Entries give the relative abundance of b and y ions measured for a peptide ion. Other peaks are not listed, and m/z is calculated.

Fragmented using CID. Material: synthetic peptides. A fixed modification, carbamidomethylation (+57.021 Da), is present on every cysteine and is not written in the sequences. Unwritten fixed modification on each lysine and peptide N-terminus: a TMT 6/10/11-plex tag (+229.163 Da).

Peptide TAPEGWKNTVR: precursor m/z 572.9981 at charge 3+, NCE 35
175.119 8 y1
274.187 2 y2
331.218 10 b1
375.235 4 y3
402.255 20 b2
489.278 6 y4
499.308 4 b3
545.322 100 y7^2
614.858 16 b7^2
628.350 33 b4
658.370 39 y9^2
671.880 12 b8^2
685.372 12 b5
693.888 16 y10^2
722.403 39 b9^2
771.938 37 b10^2
871.451 2 b6

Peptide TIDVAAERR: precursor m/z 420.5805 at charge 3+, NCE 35
166.114 12 y2^2
175.119 6 y1
230.635 1 y3^2
266.154 2 y4^2
301.672 3 y5^2
331.218 4 b1
351.206 100 y6^2
408.720 1 y7^2
444.302 2 b2
460.263 2 y3
531.300 3 y4
543.311 11 b8^2
559.329 48 b3
602.337 1 y5
658.397 5 b4
729.434 2 b5
929.514 6 y8

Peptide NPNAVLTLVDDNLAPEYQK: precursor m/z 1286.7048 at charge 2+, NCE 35
376.276 3 y1
441.266 1 b2
504.334 5 y2
555.309 8 b3
626.346 19 b4
667.398 17 y3
725.414 30 b5
796.440 2 y4
838.498 24 b6
893.493 100 y5
939.546 19 b7
964.530 33 y6
1052.630 15 b8
1077.614 9 y7
1115.102 2 y18^2
1151.699 24 b9
1191.657 45 y8
1266.725 18 b10
1306.684 23 y9
1381.752 27 b11
1421.711 27 y10
1495.795 9 b12
1520.779 23 y11
1608.879 18 b13
1633.864 13 y12
1679.917 33 b14
1734.911 16 y13
1847.995 15 y14
1906.012 3 b16
1947.064 4 y15

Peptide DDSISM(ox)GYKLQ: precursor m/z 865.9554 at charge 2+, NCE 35
345.197 14 b1
460.224 57 b2
660.340 14 b4
736.379 43 b9^2
747.372 14 b5
792.921 100 b10^2
837.503 29 y5
1271.687 29 y9